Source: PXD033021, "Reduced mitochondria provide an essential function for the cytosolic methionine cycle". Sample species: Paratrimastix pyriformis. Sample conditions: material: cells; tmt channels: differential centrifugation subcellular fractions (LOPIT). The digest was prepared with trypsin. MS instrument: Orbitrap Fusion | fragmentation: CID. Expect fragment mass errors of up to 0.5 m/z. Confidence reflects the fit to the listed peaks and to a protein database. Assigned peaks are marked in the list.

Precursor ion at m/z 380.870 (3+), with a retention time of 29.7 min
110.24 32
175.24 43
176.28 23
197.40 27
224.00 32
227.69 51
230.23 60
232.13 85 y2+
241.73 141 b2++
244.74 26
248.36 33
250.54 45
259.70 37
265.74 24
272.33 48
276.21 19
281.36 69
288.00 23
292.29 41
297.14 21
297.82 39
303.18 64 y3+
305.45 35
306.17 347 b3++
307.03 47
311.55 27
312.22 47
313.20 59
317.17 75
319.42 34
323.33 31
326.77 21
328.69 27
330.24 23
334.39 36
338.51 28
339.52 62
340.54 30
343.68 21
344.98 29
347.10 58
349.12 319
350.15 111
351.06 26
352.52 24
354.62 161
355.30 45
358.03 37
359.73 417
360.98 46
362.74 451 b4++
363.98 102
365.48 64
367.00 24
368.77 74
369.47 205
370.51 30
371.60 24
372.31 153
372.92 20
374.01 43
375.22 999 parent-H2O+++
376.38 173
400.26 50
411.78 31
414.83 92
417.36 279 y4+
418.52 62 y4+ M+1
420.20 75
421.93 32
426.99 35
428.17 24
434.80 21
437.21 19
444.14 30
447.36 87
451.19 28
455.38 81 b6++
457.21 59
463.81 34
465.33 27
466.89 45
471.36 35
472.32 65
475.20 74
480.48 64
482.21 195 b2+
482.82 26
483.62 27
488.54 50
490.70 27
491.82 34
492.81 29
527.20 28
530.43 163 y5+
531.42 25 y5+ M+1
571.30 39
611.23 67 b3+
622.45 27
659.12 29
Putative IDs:
  (+229.16)-DHELNAGR (prob. 98%)
Modifications: a TMT 6/10/11-plex tag on the N-terminus
Molecular formula: C44[13C]4H78N15[15N]O16
Share of listed intensity explained: 39%
Bonds covered: 5 of 7
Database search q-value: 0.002
Protein: CCR4-NOT transcription complex subunit 1 (PAPYR_2662, A0ABQ8UNT2)
Protein positions: 2190-2197
Neutral mass: 1139.588 Da
Residues the ladder does not order: D1-H2, G7-R8